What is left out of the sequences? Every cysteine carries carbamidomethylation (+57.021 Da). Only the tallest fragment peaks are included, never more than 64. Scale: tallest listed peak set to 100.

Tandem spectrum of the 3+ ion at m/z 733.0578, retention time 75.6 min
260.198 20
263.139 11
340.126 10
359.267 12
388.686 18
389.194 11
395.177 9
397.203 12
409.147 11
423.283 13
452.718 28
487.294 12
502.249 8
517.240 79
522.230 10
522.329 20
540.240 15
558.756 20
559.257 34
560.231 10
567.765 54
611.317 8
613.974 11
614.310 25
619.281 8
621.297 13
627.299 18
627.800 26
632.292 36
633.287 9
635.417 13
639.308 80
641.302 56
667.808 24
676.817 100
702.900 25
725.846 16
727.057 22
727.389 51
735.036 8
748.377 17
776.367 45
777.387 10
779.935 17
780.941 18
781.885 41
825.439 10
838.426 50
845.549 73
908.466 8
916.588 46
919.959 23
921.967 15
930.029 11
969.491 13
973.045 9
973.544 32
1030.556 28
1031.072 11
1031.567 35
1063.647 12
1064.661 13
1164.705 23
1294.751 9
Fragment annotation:
- 260.198: y2+ +LK
- 359.267: y3+ +V
- 522.329: y4+ +Y
- 635.417: y5+ +L
- 845.549: y7+ +PI
- 423.283: y7++
- 916.588: y8+ +A
- 1063.647: y9+ +F
- 1164.705: y10+ +T
- 779.935: y13++ +HQE
- 973.045: y17++
- 1030.556: y18++ +D
- 340.126: b3+ +HDS
- 540.240: b5+ +SI
- 639.308: b6+ +V
- 776.367: b7+ +H
- 388.686: b7++
- 452.718: b8++ +Q
- 517.240: b9++ +E
- 567.765: b10++ +T
- 641.302: b11++ +F
- 676.817: b12++ +A
- 781.885: b14++ +PI
- 838.426: b15++ +L
- 919.959: b16++ +Y
- 969.491: b17++ +V
- 702.900: y12-NH3++
- 409.147: b4-H2O+
- 522.230: b5-H2O+
- 621.297: b6-H2O+
- 558.756: b10-H2O++
- 559.257: b10-NH3++
- 632.292: b11-H2O++
- 667.808: b12-H2O++
- 611.317: a6+
- 748.377: a7+
- 727.057: p-H2O+++
- 727.389: p-NH3+++
- 263.139: YV internal
- 487.294: PILY internal
Top hit: HDSSIVHQETFAPILYVLK
Probability: 99%
Modifications: none; Formula: C102H157N25O29; Precursor error: -2.9 ppm; Intensity explained: 78%; Cleavages seen: 15 of 18

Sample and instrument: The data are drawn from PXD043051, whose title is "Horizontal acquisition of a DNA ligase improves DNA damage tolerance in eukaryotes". organism=Adineta vaga. Conditions of this sample: material: whole animal soluble protein extract. The protease used was trypsin. Instrument | timsTOF Pro.